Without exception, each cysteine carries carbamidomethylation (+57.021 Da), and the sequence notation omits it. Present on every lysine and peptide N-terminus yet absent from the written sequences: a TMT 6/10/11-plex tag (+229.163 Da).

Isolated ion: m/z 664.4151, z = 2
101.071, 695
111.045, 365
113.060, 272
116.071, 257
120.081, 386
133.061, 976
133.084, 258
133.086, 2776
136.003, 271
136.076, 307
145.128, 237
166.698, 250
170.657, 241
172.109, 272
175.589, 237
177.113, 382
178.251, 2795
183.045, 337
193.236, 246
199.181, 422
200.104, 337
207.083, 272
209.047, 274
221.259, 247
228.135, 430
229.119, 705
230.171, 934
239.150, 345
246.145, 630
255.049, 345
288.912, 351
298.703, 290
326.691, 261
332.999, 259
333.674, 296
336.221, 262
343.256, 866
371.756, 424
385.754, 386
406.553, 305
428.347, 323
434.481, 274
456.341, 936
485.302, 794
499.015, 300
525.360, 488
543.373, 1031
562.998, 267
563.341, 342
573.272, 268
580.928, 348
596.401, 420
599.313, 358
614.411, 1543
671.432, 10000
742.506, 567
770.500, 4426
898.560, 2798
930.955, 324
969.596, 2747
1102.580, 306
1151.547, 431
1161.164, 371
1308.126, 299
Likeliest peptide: LISAGVQAILN 0.99
Mods: only the fixed ones
Monoisotopic mass: 1326.8074 Da
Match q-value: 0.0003
Protein's organism: Desulfitobacterium hafniense
Observed mass: 1326.816 Da
Cleavage: one end was not made by the enzyme
Stretches of unproven order: none
Matched peaks:
* 101.071 = Q immonium
* 133.061 = y1
* 172.109 = int. QA-CO
* 200.104 = int. QA
* 228.135 = y2-H2O
* 229.119 = y2-NH3
* 230.171 = tag ion
* 246.145 = y2
* 343.256 = b1
* 428.347 = a2
* 456.341 = b2
* 525.360 = b3-H2O
* 543.373 = b3
* 596.401 = b4-H2O
* 614.411 = b4
* 671.432 = b5
* 742.506 = a6
* 770.500 = b6
* 898.560 = b7
* 969.596 = b8

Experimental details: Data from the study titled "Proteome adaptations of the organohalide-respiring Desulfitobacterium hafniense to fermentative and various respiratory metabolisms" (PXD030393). The sample was obtained from Desulfitobacterium hafniense DCB-2. Sample details: strain: DCB-2; material: cells; extract: OFF-Gel peptide fraction; fraction: 06. Protease used: trypsin. Fragmentation: HCD; instrument: Orbitrap Fusion Lumos.